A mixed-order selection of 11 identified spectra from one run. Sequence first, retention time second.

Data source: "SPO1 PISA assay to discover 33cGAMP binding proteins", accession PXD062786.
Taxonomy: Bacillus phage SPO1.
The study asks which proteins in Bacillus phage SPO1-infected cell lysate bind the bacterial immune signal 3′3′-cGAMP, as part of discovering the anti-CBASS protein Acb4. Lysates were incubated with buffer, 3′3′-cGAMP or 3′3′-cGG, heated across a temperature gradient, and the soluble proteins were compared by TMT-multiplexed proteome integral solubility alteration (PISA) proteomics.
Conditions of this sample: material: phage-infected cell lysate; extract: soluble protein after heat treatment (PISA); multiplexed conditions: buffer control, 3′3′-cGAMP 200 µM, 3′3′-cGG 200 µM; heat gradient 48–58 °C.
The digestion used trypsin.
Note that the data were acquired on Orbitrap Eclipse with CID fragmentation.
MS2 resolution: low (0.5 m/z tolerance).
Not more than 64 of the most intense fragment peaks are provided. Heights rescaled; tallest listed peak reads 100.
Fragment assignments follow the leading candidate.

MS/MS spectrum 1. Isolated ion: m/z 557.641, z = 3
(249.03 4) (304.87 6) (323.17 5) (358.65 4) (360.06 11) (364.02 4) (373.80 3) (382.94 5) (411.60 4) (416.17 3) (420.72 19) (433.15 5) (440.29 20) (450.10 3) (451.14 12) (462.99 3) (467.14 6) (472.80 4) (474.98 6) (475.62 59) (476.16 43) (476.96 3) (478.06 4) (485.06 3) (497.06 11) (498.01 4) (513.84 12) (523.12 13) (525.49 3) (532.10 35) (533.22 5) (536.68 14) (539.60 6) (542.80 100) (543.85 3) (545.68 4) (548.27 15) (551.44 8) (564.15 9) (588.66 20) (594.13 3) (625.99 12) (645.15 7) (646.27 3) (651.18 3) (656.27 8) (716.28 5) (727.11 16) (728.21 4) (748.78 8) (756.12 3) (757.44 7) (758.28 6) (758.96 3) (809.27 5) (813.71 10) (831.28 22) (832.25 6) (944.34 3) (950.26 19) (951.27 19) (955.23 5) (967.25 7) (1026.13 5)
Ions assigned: 360.06 = y3+, 364.02 = y6++, 420.72 = y7++, 433.15 = b1+, 478.06 = y8++, 497.06 = y4+, 498.01 = y4+ isotope, 513.84 = y9++, 523.12 = b7++, 532.10 = b2+, 533.22 = b2+ isotope, 551.44 = precursor-H2O+++, 625.99 = y5+, 645.15 = b3+, 646.27 = b3+ isotope, 656.27 = b9++, 716.28 = b4+, 727.11 = y6+, 728.21 = y6+ isotope, 748.78 = b11++, 831.28 = b5+, 832.25 = b5+ isotope, 944.34 = b6+, 955.23 = y8+
Candidates:
* [TMTpro]-QVIADLTEHGQR: almost certain, 99%
RT (min): 85.5

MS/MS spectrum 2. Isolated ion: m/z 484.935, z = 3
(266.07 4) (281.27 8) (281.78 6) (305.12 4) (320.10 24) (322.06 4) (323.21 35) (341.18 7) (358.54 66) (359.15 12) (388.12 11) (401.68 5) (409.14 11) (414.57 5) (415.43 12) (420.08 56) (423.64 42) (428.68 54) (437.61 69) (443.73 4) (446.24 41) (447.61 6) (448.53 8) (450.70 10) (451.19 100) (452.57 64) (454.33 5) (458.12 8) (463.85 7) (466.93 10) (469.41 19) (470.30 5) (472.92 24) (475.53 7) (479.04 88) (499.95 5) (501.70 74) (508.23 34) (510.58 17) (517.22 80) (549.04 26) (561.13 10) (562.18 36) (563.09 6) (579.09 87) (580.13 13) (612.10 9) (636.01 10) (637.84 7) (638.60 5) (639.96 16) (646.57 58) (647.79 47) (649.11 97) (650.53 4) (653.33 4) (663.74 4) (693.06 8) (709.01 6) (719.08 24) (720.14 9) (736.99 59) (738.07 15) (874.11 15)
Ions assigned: 358.54 = y3++, 409.14 = y4++, 420.08 = b1+, 437.61 = b5++, 451.19 = y1+, 452.57 = y5++, 479.04 = precursor-H2O+++, 501.70 = b6++, 517.22 = y6++, 549.04 = b2+, 561.13 = y2-H2O+, 579.09 = y2+, 580.13 = y2+ isotope, 636.01 = b3+, 719.08 = b4-H2O+, 720.14 = b4-H2O+ isotope, 736.99 = b4+, 738.07 = b4+ isotope, 874.11 = b5+
Candidates:
* [TMTpro]-DESTHQK[TMTpro]: almost certain, 99%
RT (min): 11.6

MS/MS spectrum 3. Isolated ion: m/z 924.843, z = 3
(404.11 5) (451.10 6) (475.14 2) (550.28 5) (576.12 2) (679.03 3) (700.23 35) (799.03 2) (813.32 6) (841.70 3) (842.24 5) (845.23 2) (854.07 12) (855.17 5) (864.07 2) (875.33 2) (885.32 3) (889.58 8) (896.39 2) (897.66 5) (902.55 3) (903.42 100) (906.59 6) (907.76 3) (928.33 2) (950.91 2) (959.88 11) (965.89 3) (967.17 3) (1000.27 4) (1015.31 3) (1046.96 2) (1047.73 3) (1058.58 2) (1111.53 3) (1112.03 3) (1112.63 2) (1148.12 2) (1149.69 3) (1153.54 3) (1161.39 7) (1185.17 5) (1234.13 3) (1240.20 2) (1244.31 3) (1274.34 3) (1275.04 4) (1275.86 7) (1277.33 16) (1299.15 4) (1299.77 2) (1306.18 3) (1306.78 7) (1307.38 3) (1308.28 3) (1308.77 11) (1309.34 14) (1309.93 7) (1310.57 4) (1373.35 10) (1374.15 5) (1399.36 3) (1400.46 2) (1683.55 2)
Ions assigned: 404.11 = b1+, 451.10 = y1+, 475.14 = b2+, 550.28 = y2+, 576.12 = b3+, 700.23 = b7++, 813.32 = b9++, 842.24 = y4+, 854.07 = b5+, 855.17 = b5+ isotope, 896.39 = y5-NH3+, 903.42 = y10++, 959.88 = y11++, 965.89 = b12++, 1000.27 = y6+, 1112.03 = b14++, 1149.69 = y14++, 1161.39 = b15++, 1185.17 = y15++, 1373.35 = y9+
Candidates:
* [TMTpro]-VATYDLK[TMTpro]PEM[Oxidation]SAYEVK[TMTpro]: almost certain, 99%
RT (min): 125.3

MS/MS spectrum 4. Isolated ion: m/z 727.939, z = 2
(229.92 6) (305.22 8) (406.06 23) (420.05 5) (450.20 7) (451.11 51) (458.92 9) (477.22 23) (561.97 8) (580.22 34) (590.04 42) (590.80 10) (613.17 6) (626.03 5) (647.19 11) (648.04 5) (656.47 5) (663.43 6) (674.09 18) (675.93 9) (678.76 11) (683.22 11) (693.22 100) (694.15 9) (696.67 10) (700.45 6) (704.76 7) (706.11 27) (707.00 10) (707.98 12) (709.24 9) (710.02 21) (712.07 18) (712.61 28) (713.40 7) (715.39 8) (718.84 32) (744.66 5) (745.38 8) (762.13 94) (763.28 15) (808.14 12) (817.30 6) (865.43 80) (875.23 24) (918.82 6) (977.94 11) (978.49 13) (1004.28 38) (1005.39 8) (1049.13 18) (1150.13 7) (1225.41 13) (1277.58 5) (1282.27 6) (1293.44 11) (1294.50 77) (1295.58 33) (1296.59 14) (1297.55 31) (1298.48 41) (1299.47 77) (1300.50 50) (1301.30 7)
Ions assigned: 406.06 = b1+, 451.11 = y1+, 458.92 = b2-H2O+, 477.22 = b2+, 580.22 = y2+, 590.04 = b3+, 647.19 = b4+, 648.04 = b4+ isotope, 693.22 = y3+, 694.15 = y3+ isotope, 718.84 = precursor-H2O++, 762.13 = b5+, 763.28 = b5+ isotope, 808.14 = y4+, 865.43 = y5+, 875.23 = b6+, 978.49 = y6+, 1004.28 = b7+, 1005.39 = b7+ isotope
Candidates:
* [TMTpro]-TAIGDIEK[TMTpro]: almost certain, 99%
RT (min): 92.6

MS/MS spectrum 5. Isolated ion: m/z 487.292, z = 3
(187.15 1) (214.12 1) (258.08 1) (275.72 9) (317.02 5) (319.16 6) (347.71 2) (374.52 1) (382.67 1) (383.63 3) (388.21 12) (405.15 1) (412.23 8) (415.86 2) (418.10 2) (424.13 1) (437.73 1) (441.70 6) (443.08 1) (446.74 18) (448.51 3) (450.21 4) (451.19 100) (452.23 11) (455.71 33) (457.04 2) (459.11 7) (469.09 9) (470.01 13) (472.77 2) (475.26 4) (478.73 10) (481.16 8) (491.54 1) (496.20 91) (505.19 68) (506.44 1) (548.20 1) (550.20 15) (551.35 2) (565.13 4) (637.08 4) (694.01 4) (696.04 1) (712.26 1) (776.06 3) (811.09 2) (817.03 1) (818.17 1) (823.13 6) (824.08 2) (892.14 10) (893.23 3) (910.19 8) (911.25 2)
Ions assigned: 275.72 = y2++, 319.16 = y3++, 383.63 = y4++, 412.23 = b4++, 446.74 = b5-H2O++, 451.19 = y1+, 452.23 = y1+ isotope, 455.71 = b5++, 481.16 = precursor-H2O+++, 496.20 = b6-H2O++, 505.19 = b6++, 550.20 = y2+, 551.35 = y2+ isotope, 565.13 = b2+, 637.08 = y3+, 694.01 = b3+, 823.13 = b4+, 824.08 = b4+ isotope, 892.14 = b5-H2O+, 893.23 = b5-H2O+ isotope, 910.19 = b5+, 911.25 = b5+ isotope
Candidates:
* [TMTpro]-IFEESVK[TMTpro]: almost certain, 99%
RT (min): 115.6

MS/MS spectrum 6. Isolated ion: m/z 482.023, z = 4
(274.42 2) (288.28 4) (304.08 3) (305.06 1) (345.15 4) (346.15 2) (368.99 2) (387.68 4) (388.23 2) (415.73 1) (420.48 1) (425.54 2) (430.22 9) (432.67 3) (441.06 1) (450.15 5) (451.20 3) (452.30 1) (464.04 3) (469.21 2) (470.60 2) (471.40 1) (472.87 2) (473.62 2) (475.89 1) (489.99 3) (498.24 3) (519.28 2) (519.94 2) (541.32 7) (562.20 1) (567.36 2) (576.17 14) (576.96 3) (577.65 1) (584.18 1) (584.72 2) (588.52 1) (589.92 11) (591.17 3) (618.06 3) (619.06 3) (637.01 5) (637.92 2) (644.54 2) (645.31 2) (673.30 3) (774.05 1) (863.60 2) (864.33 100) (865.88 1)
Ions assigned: 304.08 = y2+, 387.68 = y6++, 430.22 = b6+++, 469.21 = b3++, 489.99 = y4+, 576.17 = b5++, 637.01 = y5+, 637.92 = y5+ isotope
Candidates:
* [TMTpro]-K[TMTpro]AETIHFGEER: almost certain, 99%
RT (min): 63.5

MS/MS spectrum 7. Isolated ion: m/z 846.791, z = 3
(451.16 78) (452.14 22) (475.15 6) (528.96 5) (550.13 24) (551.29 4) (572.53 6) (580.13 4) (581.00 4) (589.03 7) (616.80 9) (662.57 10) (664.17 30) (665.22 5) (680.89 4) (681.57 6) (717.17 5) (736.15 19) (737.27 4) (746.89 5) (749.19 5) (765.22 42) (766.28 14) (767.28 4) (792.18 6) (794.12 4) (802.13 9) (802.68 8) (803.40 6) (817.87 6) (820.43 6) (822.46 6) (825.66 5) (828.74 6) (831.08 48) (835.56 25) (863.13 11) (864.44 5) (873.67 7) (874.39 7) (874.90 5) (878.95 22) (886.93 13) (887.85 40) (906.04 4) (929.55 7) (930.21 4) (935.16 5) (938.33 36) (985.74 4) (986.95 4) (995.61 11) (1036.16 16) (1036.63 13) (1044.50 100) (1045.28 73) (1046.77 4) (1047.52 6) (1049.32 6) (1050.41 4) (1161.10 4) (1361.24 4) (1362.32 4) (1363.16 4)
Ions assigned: 451.16 = y1+, 452.14 = y1+ isotope, 475.15 = b2+, 550.13 = y2+, 551.29 = y2+ isotope, 616.80 = b9++, 664.17 = y3+, 665.22 = y3+ isotope, 717.17 = b4+, 736.15 = b11-H2O++, 765.22 = y4+, 766.28 = y4+ isotope, 831.08 = b13++, 887.85 = b14++, 938.33 = b15++, 1044.50 = b17++, 1047.52 = b7+, 1049.32 = y7+, 1050.41 = y7+ isotope
Candidates:
* [TMTpro]-AVELSNENAEQNGITNVK[TMTpro]: almost certain, 99%
RT (min): 105.5

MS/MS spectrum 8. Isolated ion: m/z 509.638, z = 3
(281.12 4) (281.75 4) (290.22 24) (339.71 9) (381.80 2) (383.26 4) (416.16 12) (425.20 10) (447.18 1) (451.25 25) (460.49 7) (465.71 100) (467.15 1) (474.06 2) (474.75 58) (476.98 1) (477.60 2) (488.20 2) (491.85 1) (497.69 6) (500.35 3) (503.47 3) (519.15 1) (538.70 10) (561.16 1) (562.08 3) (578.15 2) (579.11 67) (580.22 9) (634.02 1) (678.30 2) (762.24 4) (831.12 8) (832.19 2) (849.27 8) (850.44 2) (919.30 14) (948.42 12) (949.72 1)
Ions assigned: 290.22 = y2++, 339.71 = y3++, 381.80 = b4++, 383.26 = y4++, 416.16 = b5-H2O++, 425.20 = b5++, 451.25 = y1+, 465.71 = b6-H2O++, 474.75 = b6++, 503.47 = precursor-H2O+++, 519.15 = b2+, 538.70 = b7++, 579.11 = y2+, 580.22 = y2+ isotope, 678.30 = y3+, 762.24 = b4+, 849.27 = b5+, 850.44 = b5+ isotope, 948.42 = b6+
Candidates:
* [TMTpro]-TIDQSVQK[TMTpro]: almost certain, 99%
RT (min): 61.2

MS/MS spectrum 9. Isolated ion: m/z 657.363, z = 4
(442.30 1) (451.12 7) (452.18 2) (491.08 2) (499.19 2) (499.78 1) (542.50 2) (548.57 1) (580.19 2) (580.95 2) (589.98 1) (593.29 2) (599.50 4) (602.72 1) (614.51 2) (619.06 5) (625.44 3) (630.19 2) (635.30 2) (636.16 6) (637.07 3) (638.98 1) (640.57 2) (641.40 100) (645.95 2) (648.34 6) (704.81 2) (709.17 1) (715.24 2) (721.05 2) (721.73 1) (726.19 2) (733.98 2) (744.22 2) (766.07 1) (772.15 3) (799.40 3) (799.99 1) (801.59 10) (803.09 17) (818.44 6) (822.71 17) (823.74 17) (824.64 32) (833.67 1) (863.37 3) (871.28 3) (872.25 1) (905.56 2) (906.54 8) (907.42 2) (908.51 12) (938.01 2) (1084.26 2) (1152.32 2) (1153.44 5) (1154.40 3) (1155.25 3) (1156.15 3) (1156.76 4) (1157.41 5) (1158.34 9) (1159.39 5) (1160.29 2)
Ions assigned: 599.50 = y5++, 772.15 = y8++
Candidates:
* [TMTpro]-REM[Oxidation]FAETDETVNK[TMTpro]K[TMTpro]: almost certain, 99%
RT (min): 65.7

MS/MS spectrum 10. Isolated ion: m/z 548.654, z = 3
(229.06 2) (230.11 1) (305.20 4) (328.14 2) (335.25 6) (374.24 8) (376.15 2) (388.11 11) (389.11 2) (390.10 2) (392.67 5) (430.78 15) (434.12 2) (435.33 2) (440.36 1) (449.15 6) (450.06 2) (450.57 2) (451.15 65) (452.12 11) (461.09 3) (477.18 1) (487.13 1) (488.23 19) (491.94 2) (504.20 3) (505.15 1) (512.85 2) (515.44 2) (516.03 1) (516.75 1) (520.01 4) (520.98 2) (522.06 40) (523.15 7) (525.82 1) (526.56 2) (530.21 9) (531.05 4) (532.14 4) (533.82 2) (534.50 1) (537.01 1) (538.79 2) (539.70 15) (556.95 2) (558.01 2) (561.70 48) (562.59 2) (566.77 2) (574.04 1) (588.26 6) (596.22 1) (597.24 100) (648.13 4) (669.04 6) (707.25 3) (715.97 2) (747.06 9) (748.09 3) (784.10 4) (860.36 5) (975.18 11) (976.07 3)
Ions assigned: 374.24 = b4++, 392.67 = y4++, 430.78 = b5++, 449.15 = y5++, 451.15 = y1+, 452.12 = y1+ isotope, 488.23 = b6++, 522.06 = y2+, 523.15 = y2+ isotope, 539.70 = y7-NH3++ or y7-H2O++, 561.70 = b7++, 597.24 = b8++, 648.13 = b3+, 669.04 = y3+, 747.06 = b4+, 748.09 = b4+ isotope, 784.10 = y4+, 860.36 = b5+, 975.18 = b6+, 976.07 = b6+ isotope
Candidates:
* [TMTpro]-EDVVLDFAK[TMTpro]: almost certain, 99%
RT (min): 151.7

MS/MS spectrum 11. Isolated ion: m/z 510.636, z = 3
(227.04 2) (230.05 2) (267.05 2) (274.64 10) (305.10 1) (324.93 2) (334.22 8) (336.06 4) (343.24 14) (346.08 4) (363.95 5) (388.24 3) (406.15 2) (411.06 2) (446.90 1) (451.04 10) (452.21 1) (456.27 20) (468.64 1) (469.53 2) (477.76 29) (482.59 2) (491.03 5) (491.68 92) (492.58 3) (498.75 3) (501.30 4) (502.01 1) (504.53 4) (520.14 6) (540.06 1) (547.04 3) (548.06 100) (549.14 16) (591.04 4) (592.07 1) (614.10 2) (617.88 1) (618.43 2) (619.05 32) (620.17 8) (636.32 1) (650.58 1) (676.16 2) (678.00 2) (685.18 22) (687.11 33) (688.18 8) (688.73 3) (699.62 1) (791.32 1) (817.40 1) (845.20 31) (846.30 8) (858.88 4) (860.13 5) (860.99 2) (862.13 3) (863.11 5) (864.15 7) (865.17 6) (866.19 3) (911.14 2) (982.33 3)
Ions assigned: 274.64 = y2++, 343.24 = y3++, 406.15 = b1+, 451.04 = y1+, 452.21 = y1+ isotope, 456.27 = y5++, 491.68 = b6++, 520.14 = b2+, 548.06 = y2+, 549.14 = y2+ isotope, 619.05 = b3+, 620.17 = b3+ isotope, 685.18 = y3+, 845.20 = b5+, 846.30 = b5+ isotope, 982.33 = b6+
Candidates:
* [TMTpro]-TNVPEHPK[TMTpro]: almost certain, 99%
RT (min): 30.1